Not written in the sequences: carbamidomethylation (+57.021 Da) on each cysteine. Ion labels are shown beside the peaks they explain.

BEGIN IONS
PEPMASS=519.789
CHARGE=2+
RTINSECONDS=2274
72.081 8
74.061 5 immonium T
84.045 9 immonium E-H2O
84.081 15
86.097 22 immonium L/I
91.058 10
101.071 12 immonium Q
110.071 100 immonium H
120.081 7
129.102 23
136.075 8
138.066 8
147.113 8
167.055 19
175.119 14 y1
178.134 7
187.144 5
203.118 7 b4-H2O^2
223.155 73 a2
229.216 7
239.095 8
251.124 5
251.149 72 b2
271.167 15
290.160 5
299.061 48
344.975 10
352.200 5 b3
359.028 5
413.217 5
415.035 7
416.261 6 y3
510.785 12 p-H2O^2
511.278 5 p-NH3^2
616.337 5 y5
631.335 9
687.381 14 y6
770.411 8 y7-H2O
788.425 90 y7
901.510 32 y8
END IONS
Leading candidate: HLTAAELQR (0.99)
Mods: none | Matched intensity: 67% | Residues whose order the peaks leave open: A5-E6, L7-Q8

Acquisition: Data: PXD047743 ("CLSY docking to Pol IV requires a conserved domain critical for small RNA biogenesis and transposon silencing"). Taxon: Arabidopsis thaliana. Sample conditions: material: flowers, immunoprecipitated. Proteolysis: trypsin. Spectra were acquired on Q Exactive.